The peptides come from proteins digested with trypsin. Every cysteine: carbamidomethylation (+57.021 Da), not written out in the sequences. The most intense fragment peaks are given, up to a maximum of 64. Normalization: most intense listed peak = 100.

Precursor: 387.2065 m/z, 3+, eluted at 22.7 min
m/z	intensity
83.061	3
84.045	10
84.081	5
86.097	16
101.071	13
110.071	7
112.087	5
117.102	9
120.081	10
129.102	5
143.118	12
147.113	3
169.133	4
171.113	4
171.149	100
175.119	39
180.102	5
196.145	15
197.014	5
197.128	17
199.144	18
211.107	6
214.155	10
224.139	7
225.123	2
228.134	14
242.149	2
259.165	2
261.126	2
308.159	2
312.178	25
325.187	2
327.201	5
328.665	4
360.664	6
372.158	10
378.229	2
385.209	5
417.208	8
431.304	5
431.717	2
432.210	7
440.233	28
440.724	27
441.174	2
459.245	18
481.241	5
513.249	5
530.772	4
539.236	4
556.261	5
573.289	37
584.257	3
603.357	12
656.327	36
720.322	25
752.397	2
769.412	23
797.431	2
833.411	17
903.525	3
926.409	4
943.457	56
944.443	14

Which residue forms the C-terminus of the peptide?
Residue: arginine (R).

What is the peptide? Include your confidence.
VVQLM[Oxidation]NFHR - 99%

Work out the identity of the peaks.
84.045 = Q-NH3 immonium, 86.097 = L/I immonium, 101.071 = Q immonium, 110.071 = H immonium, 112.087 = R-NH3 immonium, 120.081 = F immonium, 171.149 = a_2, 175.119 = y_1, 199.144 = b_2, 214.155 = QL-CO internal, 228.134 = VQ internal, 242.149 = QL internal, 261.126 = LM[Oxidation] internal, 312.178 = y_2, 327.201 = b_3, 328.665 = y_5-CH4SO++, 360.664 = y_5++, 385.209 = y_6-CH4SO++, 417.208 = y_6++, 459.245 = y_3, 481.241 = y_7++, 530.772 = y_8++, 556.261 = y_4-NH3, 573.289 = y_4, 656.327 = y_5-CH4SO, 720.322 = y_5, 769.412 = y_6-CH4SO, 833.411 = y_6, 944.443 = y_7-NH3